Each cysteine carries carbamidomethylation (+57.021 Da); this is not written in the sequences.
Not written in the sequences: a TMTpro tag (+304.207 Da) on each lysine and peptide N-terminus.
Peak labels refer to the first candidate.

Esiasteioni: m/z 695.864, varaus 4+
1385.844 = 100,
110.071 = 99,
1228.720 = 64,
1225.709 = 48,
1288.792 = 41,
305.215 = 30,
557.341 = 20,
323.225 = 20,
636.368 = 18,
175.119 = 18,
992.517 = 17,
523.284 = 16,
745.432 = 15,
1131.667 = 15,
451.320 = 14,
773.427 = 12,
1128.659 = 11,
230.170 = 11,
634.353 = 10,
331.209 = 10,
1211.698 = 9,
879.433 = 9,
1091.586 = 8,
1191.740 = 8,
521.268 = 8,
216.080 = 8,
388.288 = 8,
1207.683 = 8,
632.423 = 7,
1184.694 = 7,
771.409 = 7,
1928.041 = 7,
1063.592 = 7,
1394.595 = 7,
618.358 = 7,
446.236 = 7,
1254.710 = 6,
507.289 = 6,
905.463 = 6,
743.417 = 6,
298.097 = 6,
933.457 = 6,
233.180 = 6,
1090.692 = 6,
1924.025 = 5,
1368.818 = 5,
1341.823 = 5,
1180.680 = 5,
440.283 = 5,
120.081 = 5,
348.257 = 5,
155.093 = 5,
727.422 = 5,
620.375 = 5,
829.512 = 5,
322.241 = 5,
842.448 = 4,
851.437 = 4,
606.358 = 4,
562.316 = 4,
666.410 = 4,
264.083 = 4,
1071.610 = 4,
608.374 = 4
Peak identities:
mz,ion
110.071,imm H
175.119,y1
298.097,int(HC)
305.215,cleaved tag
523.284,b1
557.341,y5
608.374,a2
618.358,b2-H2O
636.368,b2
745.432,a3
773.427,b3
829.512,int(PPTTK)
905.463,a4
933.457,b4
1090.692,y7
1191.740,y8
1288.792,y9
1368.818,y10-NH3
1385.844,y10
Suggested sequence: W(diox)LHCMTDDPPTTKPLTAR - 90%
PTMs: dioxidation on W1
Molecular formula: C109[13C]14H196N28[15N]4O36S2
Calculated monoisotopic mass: 2779.4283 Da
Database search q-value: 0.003
Observed mass: 2779.427 Da

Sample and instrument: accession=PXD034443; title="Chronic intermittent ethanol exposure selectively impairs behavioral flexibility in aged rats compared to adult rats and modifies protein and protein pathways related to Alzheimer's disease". Species of origin: Rattus norvegicus. Recorded for this sample: material: hippocampus; time: aged (70 weeks old at start); tmt mix: ethanol gavage and water gavage rats; fraction: 12. Digestion: trypsin. Acquired on Q Exactive HF.